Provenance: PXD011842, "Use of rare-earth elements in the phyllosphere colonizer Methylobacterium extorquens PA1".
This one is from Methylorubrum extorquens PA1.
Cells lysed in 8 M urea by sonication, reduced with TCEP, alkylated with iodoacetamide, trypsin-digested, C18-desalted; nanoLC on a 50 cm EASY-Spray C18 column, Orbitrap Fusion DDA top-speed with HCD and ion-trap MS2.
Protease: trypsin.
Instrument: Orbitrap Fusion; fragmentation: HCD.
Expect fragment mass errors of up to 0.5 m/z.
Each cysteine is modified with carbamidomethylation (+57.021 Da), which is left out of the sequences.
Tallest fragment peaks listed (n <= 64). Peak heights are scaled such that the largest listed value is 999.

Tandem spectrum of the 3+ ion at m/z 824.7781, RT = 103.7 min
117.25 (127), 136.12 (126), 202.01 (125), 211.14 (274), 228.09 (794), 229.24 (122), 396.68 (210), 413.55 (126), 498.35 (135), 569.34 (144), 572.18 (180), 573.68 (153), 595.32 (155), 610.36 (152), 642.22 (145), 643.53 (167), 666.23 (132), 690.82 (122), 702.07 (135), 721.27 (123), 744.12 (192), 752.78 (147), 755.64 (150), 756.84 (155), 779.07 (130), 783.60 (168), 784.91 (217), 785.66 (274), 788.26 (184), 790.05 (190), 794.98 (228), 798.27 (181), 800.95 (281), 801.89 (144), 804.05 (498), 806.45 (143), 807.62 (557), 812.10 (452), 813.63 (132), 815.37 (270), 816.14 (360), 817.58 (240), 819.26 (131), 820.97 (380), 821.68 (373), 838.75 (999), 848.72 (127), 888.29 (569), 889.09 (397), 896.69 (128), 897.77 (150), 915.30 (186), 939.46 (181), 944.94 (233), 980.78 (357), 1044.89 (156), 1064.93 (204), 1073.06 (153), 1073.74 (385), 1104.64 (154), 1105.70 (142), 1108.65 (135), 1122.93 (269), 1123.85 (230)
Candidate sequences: {"VQVGEALVGDGN[+0.9840]EVAHIDLIIGPR": 0.85}
Modified residues: deamidation on N12
Molecular formula: C108H178N30O36
Monoisotopic mass: 2471.3020 Da
Precursor error: +4.2 ppm
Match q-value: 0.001
Protein match: 5,6,7,8-tetrahydromethanopterin hydro-lyase (Mchl_2169, B7KXE2)
Location: 7-30
Measured neutral mass: 2471.312 Da
Matched peaks:
- b2-NH3, 211.14
- b2, 228.09
- y14++, 752.78
- y7, 783.60
- y16++, 838.75
- y17++, 888.29
- y8, 896.69
- y18++, 944.94
- y19++, 980.78
- y21++, 1073.74
- y10, 1104.64